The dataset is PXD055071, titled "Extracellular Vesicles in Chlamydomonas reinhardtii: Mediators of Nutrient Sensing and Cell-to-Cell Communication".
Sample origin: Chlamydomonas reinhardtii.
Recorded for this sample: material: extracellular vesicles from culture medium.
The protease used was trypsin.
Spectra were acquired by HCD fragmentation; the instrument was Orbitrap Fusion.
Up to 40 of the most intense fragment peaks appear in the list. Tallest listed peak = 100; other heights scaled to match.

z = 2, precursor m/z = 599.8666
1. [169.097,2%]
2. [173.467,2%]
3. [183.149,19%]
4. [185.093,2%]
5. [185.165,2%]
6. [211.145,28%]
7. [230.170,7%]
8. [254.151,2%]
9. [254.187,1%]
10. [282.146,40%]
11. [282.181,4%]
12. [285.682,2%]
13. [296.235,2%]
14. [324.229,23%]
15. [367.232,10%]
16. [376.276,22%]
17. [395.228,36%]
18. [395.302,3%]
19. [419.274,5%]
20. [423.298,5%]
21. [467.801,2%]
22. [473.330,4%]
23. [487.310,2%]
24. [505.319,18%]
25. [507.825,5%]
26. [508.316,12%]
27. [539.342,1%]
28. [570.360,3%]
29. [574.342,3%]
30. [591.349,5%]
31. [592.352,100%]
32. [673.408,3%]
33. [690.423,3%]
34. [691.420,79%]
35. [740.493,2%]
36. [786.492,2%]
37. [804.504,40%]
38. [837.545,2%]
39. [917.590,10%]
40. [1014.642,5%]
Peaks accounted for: y1 +K[TMT6plex] at 376.28; y2 +E at 505.32; y3 +S at 592.35; y4 +V at 691.42; y5 +L at 804.50; y6 +L at 917.59; y7 +P at 1014.64; y7(2+) at 507.83; b2 +[Acetyl]-AA at 185.09; b3 +P at 282.15; b4 +L at 395.23; b5 +L at 508.32; y2-H2O at 487.31; y3-H2O at 574.34; y4-H2O at 673.41; y5-H2O at 786.49; a3 at 254.15; a4 at 367.23; parent-NH3(2+) at 591.35; internal AP at 169.10; internal PL-CO at 183.15; internal PL at 211.15; internal APL at 282.18; internal PLL at 324.23; internal PLLV at 423.30; whole tag at 230.17
Best match: [Acetyl]-AAPLLVSEK[TMT6plex] (99%)
Elemental formula: C52[13C]4H96N11[15N]O16
Calculated monoisotopic mass: 1197.7172 Da
Matched intensity: 93%
Backbone bonds with an ion: 7 of 8
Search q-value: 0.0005
Neutral mass: 1197.719 Da
Residues the ladder does not order: A1-A2